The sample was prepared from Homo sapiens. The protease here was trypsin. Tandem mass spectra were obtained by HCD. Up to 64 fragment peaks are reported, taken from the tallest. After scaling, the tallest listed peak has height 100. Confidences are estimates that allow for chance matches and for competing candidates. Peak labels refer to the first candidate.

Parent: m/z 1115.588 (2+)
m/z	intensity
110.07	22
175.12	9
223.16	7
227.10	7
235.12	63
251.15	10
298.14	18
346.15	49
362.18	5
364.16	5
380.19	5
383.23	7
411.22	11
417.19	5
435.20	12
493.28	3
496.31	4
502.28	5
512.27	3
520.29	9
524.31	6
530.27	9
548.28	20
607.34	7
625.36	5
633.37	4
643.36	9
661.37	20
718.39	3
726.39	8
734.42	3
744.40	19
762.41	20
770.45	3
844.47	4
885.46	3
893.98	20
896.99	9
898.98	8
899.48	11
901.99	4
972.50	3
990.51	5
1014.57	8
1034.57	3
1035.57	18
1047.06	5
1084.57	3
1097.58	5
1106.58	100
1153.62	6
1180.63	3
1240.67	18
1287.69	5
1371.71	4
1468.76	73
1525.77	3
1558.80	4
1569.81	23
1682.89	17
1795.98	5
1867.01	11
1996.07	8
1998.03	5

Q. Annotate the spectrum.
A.
y1: 175.12
y7: 844.47
y9: 1014.57
y11: 1240.67
y12: 1371.71
y13: 1468.76
y14: 1569.81
y15: 1682.89
y16: 1795.98
y17: 1867.01
y18: 1996.07
y19++: 1047.06
b2: 235.12
b3: 364.16
b4: 435.20
b5: 548.28
b6: 661.37
b7: 762.41
b9: 990.51
b3-H2O: 346.15
b4-H2O: 417.19
b5-H2O: 530.27
b6-H2O: 643.36
b7-H2O: 744.40
b9-H2O: 972.50
a5: 520.29
a6: 633.37
a7: 734.42
parent-H2O++: 1106.58
int PE: 227.10
int PEA: 298.14
int PEAI: 411.22
int PEAIL: 524.31
int PEAILT: 625.36
Imm-H: 110.07

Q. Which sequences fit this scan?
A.
#1 HPEAILTPMPEGLSQQQVVR: near certain, 99%

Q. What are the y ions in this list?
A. y1, y7, y9, y11, y12, y13, y14, y15, y16, y17, y18 and y19.